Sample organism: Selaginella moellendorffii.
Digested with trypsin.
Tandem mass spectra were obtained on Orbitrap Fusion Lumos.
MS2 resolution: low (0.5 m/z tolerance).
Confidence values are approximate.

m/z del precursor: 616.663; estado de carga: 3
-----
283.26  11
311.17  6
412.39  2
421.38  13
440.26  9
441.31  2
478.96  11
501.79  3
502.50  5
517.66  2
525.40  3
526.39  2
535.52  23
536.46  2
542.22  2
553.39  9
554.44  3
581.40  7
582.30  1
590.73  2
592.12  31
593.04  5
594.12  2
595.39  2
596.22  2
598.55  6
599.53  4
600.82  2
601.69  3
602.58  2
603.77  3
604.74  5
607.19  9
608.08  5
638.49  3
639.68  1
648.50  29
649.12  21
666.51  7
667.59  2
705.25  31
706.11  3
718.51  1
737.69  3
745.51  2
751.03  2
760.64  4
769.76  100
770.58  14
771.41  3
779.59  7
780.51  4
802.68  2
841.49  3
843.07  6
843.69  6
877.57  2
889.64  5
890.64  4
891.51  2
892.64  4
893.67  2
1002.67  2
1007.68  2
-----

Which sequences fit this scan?
YFEIILIDPM(ox)HTAIR (confidence 0.99)

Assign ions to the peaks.
841.49 = y7+; 421.38 = y7++; 478.96 = y8++; 535.52 = y9++; 592.12 = y10++; 705.25 = y12++; 769.76 = y13++; 843.07 = y14++; 311.17 = b2+; 440.26 = b3+; 553.39 = b4+; 666.51 = b5+; 779.59 = b6+; 892.64 = b7+; 1007.68 = b8+; 283.26 = a2+; 648.50 = y11++ or b5-H2O+; 441.31 = b3+ isotope; 554.44 = b4+ isotope; 667.59 = b5+ isotope; 780.51 = b6+ isotope; 893.67 = b7+ isotope

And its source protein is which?
Ribosomal protein L15 (SELMODRAFT_270900, D8RJQ1), residues 129 to 143; the same sequence is also encoded elsewhere (other genes: 1).

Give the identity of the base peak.
Peak at m/z 769.76, assigned y13++: the last 13 residues (EIILIDPMHTAIR), charge 2+.